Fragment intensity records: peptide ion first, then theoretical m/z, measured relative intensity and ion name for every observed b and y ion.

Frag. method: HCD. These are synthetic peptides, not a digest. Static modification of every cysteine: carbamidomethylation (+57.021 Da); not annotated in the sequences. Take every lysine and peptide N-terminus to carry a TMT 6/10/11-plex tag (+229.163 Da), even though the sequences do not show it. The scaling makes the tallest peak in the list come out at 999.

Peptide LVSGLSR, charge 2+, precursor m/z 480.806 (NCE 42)
175.119	999	y1
260.148	30	y5^2+
262.151	70	y2
343.254	509	b1
375.235	20	y3
432.257	70	y4
442.323	250	b2
519.289	180	y5
529.355	200	b3
586.376	759	b4
618.357	250	y6
699.460	210	b5

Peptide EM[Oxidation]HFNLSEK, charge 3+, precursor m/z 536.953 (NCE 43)
322.157	400	b3^2+
359.213	719	b1
376.276	739	y1
395.691	90	b4^2+
452.713	160	b5^2+
505.318	519	y2
506.248	519	b2
552.306	90	y7^2+
592.350	999	y3
643.307	410	b3
705.434	260	y4
790.376	20	b4
819.477	170	y5
904.418	10	b5
966.546	40	y6

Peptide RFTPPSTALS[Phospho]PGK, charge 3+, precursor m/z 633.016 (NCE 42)
193.639	50	b1^2+
265.679	410	y3^2+
317.697	60	b3^2+
376.276	739	y1
386.271	150	b1
414.750	310	b5^2+
433.297	919	y2
458.266	320	b6^2+
508.790	509	b7^2+
530.350	999	y3
533.340	30	b2
544.309	290	b8^2+
600.851	70	b9^2+
634.387	160	b3
1016.573	60	b7
1087.610	80	b8

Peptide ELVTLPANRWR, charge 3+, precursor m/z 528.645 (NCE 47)
175.119	360	y1
316.175	30	y4^2+
351.693	10	y5^2+
359.213	729	b1
361.198	140	y2
400.220	150	y6^2+
456.762	30	y7^2+
472.297	999	b2
517.299	20	y3
556.820	10	y9^2+
571.365	539	b3
613.362	30	y10^2+
631.342	10	y4
672.413	220	b4
702.379	30	y5
785.497	20	b5
799.432	90	y6
912.516	10	y7
1013.564	20	y8

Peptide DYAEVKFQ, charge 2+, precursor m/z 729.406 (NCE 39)
147.076	60	y1
294.145	50	y2
345.197	999	b1
508.260	400	b2
579.298	410	b3
582.837	320	b6^2+
651.403	280	y3
656.371	110	b7^2+
708.340	949	b4
750.471	150	y4
807.409	330	b5
879.514	70	y5
950.551	70	y6
1113.614	80	y7

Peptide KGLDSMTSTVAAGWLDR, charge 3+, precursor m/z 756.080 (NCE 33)
175.119	333	y1
436.784	999	b4^2+
480.300	222	b5^2+
545.820	222	b6^2+
596.344	222	b7^2+
639.860	222	b8^2+
646.331	111	y5
690.384	333	b9^2+
717.368	222	y6
739.918	222	b10^2+
775.437	333	b11^2+
788.405	333	y7
810.955	111	b12^2+
839.466	111	b13^2+
887.473	111	y8
1075.553	111	y10
1394.673	111	y13

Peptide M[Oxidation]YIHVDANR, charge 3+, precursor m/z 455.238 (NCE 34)
175.119	180	y1
287.651	10	y5^2+
289.162	30	y2
356.180	539	y6^2+
360.199	639	y3
377.206	210	b1
395.710	290	b4^2+
412.722	20	y7^2+
445.244	20	b5^2+
475.226	999	y4
494.254	40	y8^2+
502.757	70	b6^2+
538.276	20	b7^2+
540.269	380	b2
574.294	969	y5
653.353	310	b3
711.353	250	y6
790.412	20	b4
824.437	10	y7

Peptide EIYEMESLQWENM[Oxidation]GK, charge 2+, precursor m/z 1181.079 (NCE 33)
359.213	999	b1
376.276	266	y1
433.297	500	y2
472.297	766	b2
580.333	100	y3
635.360	500	b3
694.376	233	y4
764.403	766	b4
823.418	166	y5
895.443	366	b5
1009.497	200	y6
1024.486	500	b6
1111.518	333	b7
1137.556	133	y7
1224.602	200	b8
1250.640	67	y8
1337.672	100	y9
1352.661	300	b9
1466.715	33	y10
1538.740	33	b10
1667.782	67	b11

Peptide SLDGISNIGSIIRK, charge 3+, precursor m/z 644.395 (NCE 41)
317.202	483	b1
323.234	32	y3^2+
376.276	741	y1
379.776	32	y4^2+
423.292	32	y5^2+
430.286	193	b2
451.803	64	y6^2+
508.345	64	y7^2+
532.377	32	y2
545.313	999	b3
565.366	64	y8^2+
602.335	838	b4
608.882	129	y9^2+
665.424	64	y10^2+
693.935	741	y11^2+
715.419	451	b5
751.449	193	y12^2+
802.451	290	b6
807.991	161	y13^2+
845.577	64	y5
902.598	387	y6
916.494	483	b7
1015.683	97	y7
1029.578	193	b8
1086.599	32	b9
1129.725	97	y8
1173.631	97	b10
1216.757	322	y9
1386.863	64	y11
1501.890	64	y12

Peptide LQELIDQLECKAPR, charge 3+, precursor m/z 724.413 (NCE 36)
175.119	110	y1
272.172	190	y2
343.209	120	y3
343.254	340	b1
350.737	50	y4^2+
430.752	250	y5^2+
471.313	190	b2
495.274	40	y6^2+
551.816	50	y7^2+
600.355	450	b3
615.845	999	y8^2+
673.358	100	y9^2+
713.440	490	b4
729.900	70	y10^2+
786.443	150	y11^2+
826.524	240	b5
850.964	110	y12^2+
860.497	120	y5
914.993	320	y13^2+
941.551	769	b6
950.534	110	b12^2+
989.540	150	y6
999.061	170	b13^2+
1069.609	170	b7
1102.624	90	y7
1182.693	50	b8
1230.683	80	y8
1311.736	80	b9
1345.710	130	y9
1458.794	70	y10
1471.766	10	b10
1571.878	20	y11
1700.920	10	y12

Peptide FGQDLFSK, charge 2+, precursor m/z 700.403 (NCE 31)
376.276	170	y1
377.239	330	b1
434.260	140	b2
463.308	270	y2
562.319	160	b3
610.376	260	y3
677.346	999	b4
723.460	909	y4
790.430	210	b5
838.487	180	y5
937.498	180	b6
966.546	90	y6
1023.567	410	y7
1024.530	140	b7

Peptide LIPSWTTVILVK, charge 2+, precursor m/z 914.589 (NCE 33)
343.254	799	b1
376.276	310	y1
456.338	999	b2
475.344	190	y2
588.428	200	y3
640.423	50	b4
701.512	150	y4
901.628	70	y6
1002.676	120	y7
1028.598	60	b7
1127.666	120	b8
1188.755	60	y8
1240.750	50	b9
1372.840	629	y10
1485.924	40	y11